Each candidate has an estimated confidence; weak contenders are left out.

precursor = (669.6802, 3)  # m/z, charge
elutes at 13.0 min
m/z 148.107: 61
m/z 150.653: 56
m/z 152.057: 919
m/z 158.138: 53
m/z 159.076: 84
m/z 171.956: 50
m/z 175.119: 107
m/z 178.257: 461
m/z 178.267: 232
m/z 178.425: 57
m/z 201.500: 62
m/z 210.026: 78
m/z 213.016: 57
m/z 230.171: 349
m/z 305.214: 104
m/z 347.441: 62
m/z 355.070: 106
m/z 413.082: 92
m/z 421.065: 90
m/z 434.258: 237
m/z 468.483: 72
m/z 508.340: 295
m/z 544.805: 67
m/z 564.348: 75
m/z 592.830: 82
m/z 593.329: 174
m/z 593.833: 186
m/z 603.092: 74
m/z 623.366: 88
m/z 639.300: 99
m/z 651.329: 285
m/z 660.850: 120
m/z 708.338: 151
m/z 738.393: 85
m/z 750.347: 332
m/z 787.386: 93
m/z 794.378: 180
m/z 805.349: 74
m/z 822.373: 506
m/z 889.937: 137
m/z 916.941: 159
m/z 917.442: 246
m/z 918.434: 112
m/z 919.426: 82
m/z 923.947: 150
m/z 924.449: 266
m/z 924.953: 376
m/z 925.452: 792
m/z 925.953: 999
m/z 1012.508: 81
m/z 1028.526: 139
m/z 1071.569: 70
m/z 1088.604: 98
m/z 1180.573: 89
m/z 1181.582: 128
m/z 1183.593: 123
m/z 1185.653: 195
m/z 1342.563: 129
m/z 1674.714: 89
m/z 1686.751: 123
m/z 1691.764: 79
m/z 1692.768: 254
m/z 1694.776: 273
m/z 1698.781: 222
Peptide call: [+304.2071]-EC[+57.0215]NNPPPRDDGK[+304.2071] 0.99
PTMs: a TMTpro tag on the N-terminus, carbamidomethylation on C2 and a TMTpro tag on K12
Molecular formula: C71[13C]14H137N21[15N]4O28S
Monoisotopic mass: 2006.0137 Da
Precursor mass error: +2.5 ppm
Intensity explained: 26%
Bonds covered: 7 of 11
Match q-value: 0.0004
From protein: Complement component C7 (C7, D3YXF5)
Precursor neutral mass: 2006.019 Da
Peak annotations:
m/z 148.107: 61 [unassigned]
m/z 150.653: 56 [unassigned]
m/z 152.057: 919 [unassigned]
m/z 158.138: 53 [unassigned]
m/z 159.076: 84 [unassigned]
m/z 171.956: 50 [unassigned]
m/z 175.119: 107 [unassigned]
m/z 178.257: 461 [unassigned]
m/z 178.267: 232 [unassigned]
m/z 178.425: 57 [unassigned]
m/z 201.500: 62 [unassigned]
m/z 210.026: 78 [unassigned]
m/z 213.016: 57 [unassigned]
m/z 230.171: 349 [unassigned]
m/z 305.214: 104 [cleaved tag]
m/z 347.441: 62 [unassigned]
m/z 355.070: 106 [unassigned]
m/z 413.082: 92 [unassigned]
m/z 421.065: 90 [unassigned]
m/z 434.258: 237 [b1]
m/z 468.483: 72 [unassigned]
m/z 508.340: 295 [y2]
m/z 544.805: 67 [y7++]
m/z 564.348: 75 [unassigned]
m/z 592.830: 82 [unassigned]
m/z 593.329: 174 [y8++]
m/z 593.833: 186 [y8++ isotope]
m/z 603.092: 74 [unassigned]
m/z 623.366: 88 [y3]
m/z 639.300: 99 [unassigned]
m/z 651.329: 285 [unassigned]
m/z 660.850: 120 [unassigned]
m/z 708.338: 151 [b3]
m/z 738.393: 85 [y4]
m/z 750.347: 332 [b10++]
m/z 787.386: 93 [y11++]
m/z 794.378: 180 [a4]
m/z 805.349: 74 [b4-NH3]
m/z 822.373: 506 [b4]
m/z 889.937: 137 [unassigned]
m/z 916.941: 159 [unassigned]
m/z 917.442: 246 [unassigned]
m/z 918.434: 112 [unassigned]
m/z 919.426: 82 [b5]
m/z 923.947: 150 [unassigned]
m/z 924.449: 266 [unassigned]
m/z 924.953: 376 [unassigned]
m/z 925.452: 792 [unassigned]
m/z 925.953: 999 [unassigned]
m/z 1012.508: 81 [unassigned]
m/z 1028.526: 139 [unassigned]
m/z 1071.569: 70 [y7-NH3]
m/z 1088.604: 98 [y7]
m/z 1180.573: 89 [unassigned]
m/z 1181.582: 128 [unassigned]
m/z 1183.593: 123 [unassigned]
m/z 1185.653: 195 [y8]
m/z 1342.563: 129 [unassigned]
m/z 1674.714: 89 [unassigned]
m/z 1686.751: 123 [unassigned]
m/z 1691.764: 79 [unassigned]
m/z 1692.768: 254 [unassigned]
m/z 1694.776: 273 [unassigned]
m/z 1698.781: 222 [unassigned]

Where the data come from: The sample comes from Mus musculus. Sample conditions: material: heart. The peptides come from proteins digested with trypsin. How were the spectra acquired? On Orbitrap Fusion Lumos, using HCD.